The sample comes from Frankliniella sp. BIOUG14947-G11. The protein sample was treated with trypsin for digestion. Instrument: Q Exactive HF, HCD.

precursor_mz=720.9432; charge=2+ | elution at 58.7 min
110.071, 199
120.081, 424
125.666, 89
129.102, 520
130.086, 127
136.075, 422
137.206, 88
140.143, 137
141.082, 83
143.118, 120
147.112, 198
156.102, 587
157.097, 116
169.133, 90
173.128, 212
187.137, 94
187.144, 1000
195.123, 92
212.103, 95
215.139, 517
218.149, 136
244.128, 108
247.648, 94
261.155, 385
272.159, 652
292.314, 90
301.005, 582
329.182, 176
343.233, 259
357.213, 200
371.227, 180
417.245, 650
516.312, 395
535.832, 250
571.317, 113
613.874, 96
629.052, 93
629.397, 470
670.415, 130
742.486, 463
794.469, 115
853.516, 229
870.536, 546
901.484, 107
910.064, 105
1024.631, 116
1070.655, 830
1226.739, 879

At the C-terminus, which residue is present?
Lysine, written K.

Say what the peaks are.
187.144 is a2; 1226.739 is y11; 1070.655 is y9; 272.159 is b3; 417.245 is y4; 870.536 is y8; 129.102 is y1-H2O; 215.139 is b2; 629.397 is y6; 742.486 is y7; 516.312 is y5; 261.155 is y2; 343.233 is a4; 535.832 is y9++; 853.516 is y8-NH3; 357.213 is int. GVK[+72.0211]; 147.112 is y1; 371.227 is b4; 329.182 is int. K[+72.0211]Q; 670.415 is y12++; 130.086 is y1-NH3; 157.097 is int. GV; 1024.631 is b9; 794.469 is b7-H2O; 244.128 is y2-NH3; 613.874 is y11++

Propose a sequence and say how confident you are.
TLGVK[+72.0211]QLIVGVNK
Estimated confidence: 90%

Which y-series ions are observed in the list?
y1, y2, y4, y5, y6, y7, y8, y9, y11 and y12.